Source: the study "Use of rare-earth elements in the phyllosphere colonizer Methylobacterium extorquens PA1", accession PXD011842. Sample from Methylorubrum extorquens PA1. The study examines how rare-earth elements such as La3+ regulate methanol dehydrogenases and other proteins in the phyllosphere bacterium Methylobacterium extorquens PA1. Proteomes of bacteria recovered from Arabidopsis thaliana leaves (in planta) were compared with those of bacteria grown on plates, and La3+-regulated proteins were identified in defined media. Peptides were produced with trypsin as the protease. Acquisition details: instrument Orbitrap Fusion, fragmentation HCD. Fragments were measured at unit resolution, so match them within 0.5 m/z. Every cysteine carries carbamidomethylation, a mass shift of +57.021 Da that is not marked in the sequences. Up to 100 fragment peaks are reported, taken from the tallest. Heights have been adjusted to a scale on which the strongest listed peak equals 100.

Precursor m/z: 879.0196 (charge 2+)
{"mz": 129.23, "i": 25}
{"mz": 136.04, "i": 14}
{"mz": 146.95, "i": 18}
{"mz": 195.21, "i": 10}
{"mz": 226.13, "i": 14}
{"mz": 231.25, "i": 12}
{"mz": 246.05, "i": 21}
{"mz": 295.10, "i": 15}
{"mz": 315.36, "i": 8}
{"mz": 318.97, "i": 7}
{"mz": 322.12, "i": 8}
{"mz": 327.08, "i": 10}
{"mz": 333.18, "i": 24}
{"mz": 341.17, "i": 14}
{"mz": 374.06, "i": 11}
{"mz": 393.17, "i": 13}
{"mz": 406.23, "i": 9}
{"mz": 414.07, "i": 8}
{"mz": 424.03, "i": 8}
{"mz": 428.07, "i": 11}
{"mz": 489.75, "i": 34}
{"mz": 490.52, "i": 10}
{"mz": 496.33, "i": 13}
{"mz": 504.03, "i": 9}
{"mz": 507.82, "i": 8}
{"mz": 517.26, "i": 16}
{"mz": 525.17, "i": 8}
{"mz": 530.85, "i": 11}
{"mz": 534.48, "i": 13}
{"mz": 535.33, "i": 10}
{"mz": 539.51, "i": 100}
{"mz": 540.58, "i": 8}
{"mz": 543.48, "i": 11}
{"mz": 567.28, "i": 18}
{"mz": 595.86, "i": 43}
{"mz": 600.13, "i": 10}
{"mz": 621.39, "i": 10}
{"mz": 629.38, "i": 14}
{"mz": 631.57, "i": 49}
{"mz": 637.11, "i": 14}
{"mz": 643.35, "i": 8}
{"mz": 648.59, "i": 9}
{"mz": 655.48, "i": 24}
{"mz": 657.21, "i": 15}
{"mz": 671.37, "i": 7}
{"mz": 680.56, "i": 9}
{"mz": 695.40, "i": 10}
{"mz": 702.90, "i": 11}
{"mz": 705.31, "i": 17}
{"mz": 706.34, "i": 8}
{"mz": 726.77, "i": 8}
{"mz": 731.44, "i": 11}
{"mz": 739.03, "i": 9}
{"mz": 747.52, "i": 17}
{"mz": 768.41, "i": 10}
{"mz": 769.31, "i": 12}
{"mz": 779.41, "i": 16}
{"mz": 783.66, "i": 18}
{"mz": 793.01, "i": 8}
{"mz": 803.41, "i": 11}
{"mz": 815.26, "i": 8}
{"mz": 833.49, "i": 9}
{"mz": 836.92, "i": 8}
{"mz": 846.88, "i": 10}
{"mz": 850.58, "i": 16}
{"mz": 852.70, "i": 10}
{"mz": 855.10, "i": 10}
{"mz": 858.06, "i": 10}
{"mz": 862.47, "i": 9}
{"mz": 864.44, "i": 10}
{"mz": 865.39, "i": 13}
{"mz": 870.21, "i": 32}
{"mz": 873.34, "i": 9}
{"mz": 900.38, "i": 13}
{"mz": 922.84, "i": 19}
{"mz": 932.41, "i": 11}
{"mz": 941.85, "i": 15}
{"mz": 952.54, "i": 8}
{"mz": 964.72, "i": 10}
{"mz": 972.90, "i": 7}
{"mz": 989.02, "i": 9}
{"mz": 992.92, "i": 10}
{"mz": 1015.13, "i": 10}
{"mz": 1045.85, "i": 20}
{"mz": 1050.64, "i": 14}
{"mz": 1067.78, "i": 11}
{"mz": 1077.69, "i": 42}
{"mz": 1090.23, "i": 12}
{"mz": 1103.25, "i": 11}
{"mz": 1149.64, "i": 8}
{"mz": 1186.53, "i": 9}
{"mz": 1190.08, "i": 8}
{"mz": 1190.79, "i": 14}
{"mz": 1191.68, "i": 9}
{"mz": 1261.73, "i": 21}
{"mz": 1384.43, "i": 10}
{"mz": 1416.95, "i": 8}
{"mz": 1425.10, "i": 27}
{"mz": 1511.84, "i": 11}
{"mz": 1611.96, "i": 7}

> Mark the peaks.
* 146.95 = y1
* 246.05 = y2
* 333.18 = y3
* 496.33 = y4
* 567.28 = y5
* 680.56 = y6
* 779.41 = y7
* 1416.95 = y13
* 341.17 = b3
* 695.40 = b6
* 865.39 = b8
* 489.75 = b9^2+
* 1077.69 = b10
* 539.51 = b10^2+
* 1190.79 = b11
* 595.86 = b11^2+
* 1261.73 = b12
* 631.57 = b12^2+
* 1511.84 = b14
* 870.21 = precursor-18^2+
* 136.04 = Y immonium

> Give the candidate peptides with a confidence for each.
* IARPQEGLIVIAYSVK - 0.99

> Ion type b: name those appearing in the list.
b3, b6, b8, b9, b10, b11, b12 and b14.

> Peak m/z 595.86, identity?
m/z: 595.86 | Ion: b11^2+ | Description: the first 11 residues (IARPQEGLIVI), charge 2+

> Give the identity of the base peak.
Ion: b10^2+. m/z: 539.51. Corresponds to the first 10 residues (IARPQEGLIV), charge 2+.

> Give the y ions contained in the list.
y1, y2, y3, y4, y5, y6, y7 and y13.